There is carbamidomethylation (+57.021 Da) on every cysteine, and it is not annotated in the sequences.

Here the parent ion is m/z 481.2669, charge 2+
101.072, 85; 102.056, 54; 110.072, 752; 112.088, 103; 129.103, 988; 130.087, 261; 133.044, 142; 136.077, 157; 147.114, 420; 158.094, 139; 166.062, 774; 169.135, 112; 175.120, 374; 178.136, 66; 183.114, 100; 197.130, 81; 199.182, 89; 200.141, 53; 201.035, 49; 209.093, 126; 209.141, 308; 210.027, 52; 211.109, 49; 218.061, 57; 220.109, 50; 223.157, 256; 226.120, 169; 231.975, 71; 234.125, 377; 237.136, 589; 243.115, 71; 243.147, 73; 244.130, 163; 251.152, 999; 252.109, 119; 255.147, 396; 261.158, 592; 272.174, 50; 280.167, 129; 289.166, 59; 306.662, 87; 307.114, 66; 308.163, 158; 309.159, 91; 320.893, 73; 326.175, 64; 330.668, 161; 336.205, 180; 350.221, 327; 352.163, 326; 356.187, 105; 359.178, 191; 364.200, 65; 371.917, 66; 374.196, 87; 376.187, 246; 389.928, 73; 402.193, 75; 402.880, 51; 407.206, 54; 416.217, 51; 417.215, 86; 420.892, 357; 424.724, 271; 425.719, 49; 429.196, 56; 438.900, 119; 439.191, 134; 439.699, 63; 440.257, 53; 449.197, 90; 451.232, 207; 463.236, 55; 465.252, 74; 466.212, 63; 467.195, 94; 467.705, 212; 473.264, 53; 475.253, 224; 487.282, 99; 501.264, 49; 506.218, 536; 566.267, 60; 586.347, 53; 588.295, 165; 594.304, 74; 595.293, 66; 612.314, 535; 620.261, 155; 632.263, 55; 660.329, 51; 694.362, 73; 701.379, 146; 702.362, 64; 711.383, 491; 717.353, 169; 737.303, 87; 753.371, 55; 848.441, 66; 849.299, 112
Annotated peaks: 147.114 is y1 +K, 261.158 is y2 +N, 376.187 is y3 +D, 475.253 is y4 +V, 612.314 is y5 +H, 306.662 is y5^2, 711.383 is y6 +V, 848.441 is y7 +H, 424.724 is y7^2, 251.152 is b2 +IH, 350.221 is b3 +V, 487.282 is b4 +H, 586.347 is b5 +V, 701.379 is b6 +D, 129.103 is y1-18, 130.087 is y1-17, 243.147 is y2-18, 244.130 is y2-17, 594.304 is y5-18, 595.293 is y5-17, 694.362 is y6-17, 416.217 is y7-17^2, 223.157 is a2, 336.205 is VHV internal, 352.163 is HVD internal, 374.196 is HVH internal, 451.232 is VHVD internal, 473.264 is HVHV internal, 110.072 is immonium H
Leading candidate: IHVHVDNK (prob. 99%)
Chemical formula: C42H68N14O12
Theoretical neutral mass: 960.5141 Da
Precursor error: +5.3 ppm
Matched intensity: 46%
Bond coverage: 7 of 7
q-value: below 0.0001
Source protein: Coatomer subunit delta (COPD, D2Y4R5)
Precursor neutral mass: 960.519 Da
Residues the ladder does not order: none

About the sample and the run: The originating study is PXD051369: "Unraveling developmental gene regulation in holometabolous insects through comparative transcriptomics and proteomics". Taxonomy: Bombyx mori. The sample: material: whole animal; time: egg, freshly laid (white); stage: egg. Proteins were subjected to digestion with trypsin. Fragmentation: HCD; instrument: Orbitrap Exploris 480.